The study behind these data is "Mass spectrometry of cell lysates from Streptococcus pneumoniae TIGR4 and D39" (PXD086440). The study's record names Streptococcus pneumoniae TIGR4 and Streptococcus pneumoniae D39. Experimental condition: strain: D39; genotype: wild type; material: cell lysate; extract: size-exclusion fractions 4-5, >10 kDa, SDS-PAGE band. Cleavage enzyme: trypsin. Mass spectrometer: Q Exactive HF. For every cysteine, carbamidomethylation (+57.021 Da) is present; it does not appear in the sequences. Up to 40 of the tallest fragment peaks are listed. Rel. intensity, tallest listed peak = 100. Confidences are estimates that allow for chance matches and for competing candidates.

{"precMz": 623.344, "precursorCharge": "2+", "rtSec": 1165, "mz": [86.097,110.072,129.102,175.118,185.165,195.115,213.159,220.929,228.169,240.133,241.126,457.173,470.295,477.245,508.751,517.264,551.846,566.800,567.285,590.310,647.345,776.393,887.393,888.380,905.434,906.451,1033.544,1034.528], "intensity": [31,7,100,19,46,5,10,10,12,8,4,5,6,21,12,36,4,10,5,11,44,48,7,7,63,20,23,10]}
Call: IVKEEGIGSGTR
Estimated confidence: very high
Calculated monoisotopic mass: 1244.6725 Da
Backbone bonds with an ion: 7 of 11
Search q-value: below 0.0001
Protein: Alanine--tRNA ligase (alaS, Q04JW5)
Protein's organism: Streptococcus pneumoniae
Measured neutral mass: 1244.673 Da
Fragment matches:
- 86.097: imm(L/I)
- 175.118: y(1)
- 185.165: a(2)
- 213.159: b(2)
- 228.169: int VK
- 470.295: b(4)
- 477.245: y(5)
- 508.751: y(10)-NH3^2
- 517.264: y(10)^2
- 566.800: y(11)^2
- 647.345: y(7)
- 776.393: y(8)
- 905.434: y(9)
- 1033.544: y(10)